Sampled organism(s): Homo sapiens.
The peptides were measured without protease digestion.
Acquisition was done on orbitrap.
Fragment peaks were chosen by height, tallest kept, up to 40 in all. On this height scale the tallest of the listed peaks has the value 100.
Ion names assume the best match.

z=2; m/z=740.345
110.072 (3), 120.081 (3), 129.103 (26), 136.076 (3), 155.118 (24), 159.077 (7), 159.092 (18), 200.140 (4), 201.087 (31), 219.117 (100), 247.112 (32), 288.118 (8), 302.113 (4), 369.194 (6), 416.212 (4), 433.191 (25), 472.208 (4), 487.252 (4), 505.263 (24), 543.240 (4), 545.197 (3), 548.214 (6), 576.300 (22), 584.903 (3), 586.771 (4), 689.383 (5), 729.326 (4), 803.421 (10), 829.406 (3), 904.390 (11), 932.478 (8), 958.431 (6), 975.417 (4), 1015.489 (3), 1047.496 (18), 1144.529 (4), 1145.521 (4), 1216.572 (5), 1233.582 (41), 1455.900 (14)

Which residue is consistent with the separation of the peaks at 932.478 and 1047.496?
gap=115.018; residue=aspartate (D); residue mass=115.027

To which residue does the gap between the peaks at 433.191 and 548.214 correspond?
The residue matching the gap of 115.023 is aspartate (D), residue mass 115.027.

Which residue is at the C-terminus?
That is alanine (A).

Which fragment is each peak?
y5 (505.263), y6 +A (576.300), y7 +L (689.383), y8 +N (803.421), y9 +E (932.478), y10 +D (1047.496), y11 +W (1233.582), b2 +M[+15.9949]V (247.112), b3 +W (433.191), b4 +D (548.214), b7 +ENL (904.390), b8 +A (975.417), y2-18 (201.087), y5-18 (487.252), b3-64 (369.194), b10-18^2 (586.771), a2 (219.117), internal SA (159.077), internal AK (200.140), internal SAE (288.118), internal WD (302.113), internal KSAE (416.212), internal DENL (472.208), internal WDEN (545.197), W immonium (159.092)

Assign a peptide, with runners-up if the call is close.
1. M[+15.9949]VWDENLAKSAEA (confidence 0.99)

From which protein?
Peptidase inhibitor 15 (PI15, O43692), residues 91 to 103.

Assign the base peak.
m/z 219.117 is due to a2, that is, the first 2 residues (MV), charge 1+, minus CO.